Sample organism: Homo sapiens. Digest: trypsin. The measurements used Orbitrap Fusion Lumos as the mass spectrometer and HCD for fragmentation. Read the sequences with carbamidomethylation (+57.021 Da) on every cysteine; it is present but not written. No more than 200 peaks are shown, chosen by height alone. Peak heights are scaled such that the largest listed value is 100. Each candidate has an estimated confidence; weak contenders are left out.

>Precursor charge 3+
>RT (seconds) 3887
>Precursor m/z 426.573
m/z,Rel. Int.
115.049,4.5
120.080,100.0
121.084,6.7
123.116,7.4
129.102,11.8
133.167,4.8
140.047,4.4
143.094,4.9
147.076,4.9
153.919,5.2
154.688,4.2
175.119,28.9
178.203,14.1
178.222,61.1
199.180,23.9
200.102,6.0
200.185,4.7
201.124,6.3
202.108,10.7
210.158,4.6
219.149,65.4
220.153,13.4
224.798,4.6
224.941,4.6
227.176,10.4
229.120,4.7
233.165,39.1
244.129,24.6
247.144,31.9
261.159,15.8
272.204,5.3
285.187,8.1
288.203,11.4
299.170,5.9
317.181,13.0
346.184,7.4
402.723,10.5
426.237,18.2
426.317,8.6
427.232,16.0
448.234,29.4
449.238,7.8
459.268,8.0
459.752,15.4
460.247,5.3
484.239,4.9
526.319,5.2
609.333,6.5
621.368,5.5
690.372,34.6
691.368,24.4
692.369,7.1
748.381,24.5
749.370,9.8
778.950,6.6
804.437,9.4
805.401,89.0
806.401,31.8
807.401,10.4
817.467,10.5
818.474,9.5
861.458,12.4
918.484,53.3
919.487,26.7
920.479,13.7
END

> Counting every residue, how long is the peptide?
9 residues.

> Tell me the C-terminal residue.
Arginine (R)

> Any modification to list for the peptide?
Yes. To be listed: a diglycine remnant of ubiquitin on K6.

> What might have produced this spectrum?
VFLLDK(+114.04)CLR
ID confidence: 0.99

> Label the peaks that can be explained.
120.080: imm F
121.084: imm F iso1
175.119: y1
199.180: internal LL-CO
200.185: internal LL-CO iso1
201.124: internal LD-CO
219.149: a2
220.153: a2 iso1
227.176: internal LL
229.120: internal LD
233.165: internal FL-CO
247.144: b2
261.159: internal FL
288.203: y2
448.234: y3
449.238: y3 iso1
690.372: y4
805.401: y5
806.401: y5 iso1
807.401: y5 iso2
918.484: y6
919.487: y6 iso1

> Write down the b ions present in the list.
b2.